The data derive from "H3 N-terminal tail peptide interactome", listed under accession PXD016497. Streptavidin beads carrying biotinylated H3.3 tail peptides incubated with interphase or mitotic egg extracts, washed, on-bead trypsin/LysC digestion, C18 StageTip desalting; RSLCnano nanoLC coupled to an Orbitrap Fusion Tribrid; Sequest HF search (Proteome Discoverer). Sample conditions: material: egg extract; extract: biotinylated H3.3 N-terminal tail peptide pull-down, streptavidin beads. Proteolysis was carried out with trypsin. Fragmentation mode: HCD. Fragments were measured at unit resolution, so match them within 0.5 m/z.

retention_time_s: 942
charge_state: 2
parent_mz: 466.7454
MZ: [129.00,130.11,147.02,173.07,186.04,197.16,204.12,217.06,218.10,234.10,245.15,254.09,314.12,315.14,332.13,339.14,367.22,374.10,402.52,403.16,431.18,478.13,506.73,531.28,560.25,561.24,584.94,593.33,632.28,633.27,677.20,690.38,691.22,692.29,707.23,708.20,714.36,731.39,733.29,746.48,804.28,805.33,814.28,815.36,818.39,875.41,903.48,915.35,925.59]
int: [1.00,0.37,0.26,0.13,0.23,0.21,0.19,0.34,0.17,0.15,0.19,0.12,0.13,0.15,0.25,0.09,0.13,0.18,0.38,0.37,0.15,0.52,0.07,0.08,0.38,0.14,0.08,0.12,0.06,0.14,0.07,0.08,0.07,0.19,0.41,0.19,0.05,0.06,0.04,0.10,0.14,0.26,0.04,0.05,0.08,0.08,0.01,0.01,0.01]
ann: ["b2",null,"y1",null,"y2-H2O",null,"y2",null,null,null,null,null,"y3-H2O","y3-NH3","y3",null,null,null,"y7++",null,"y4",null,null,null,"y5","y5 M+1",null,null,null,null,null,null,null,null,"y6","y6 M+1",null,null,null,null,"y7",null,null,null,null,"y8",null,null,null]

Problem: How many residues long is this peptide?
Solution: Its length is 9 residues.

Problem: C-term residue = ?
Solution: The residue is lysine (K).

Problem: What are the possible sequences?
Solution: GAPFEVQGK
Confidence: 99%

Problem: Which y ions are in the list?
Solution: y1, y2, y3, y4, y5, y6, y7 and y8.

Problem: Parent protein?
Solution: Aminoacyl tRNA synthetase complex-interacting multifunctional protein 1 S homeolog isoform X1 (aimp1.S, A0A8J0TR51), residues 318 to 326 (other genes whose proteins hold it: 1).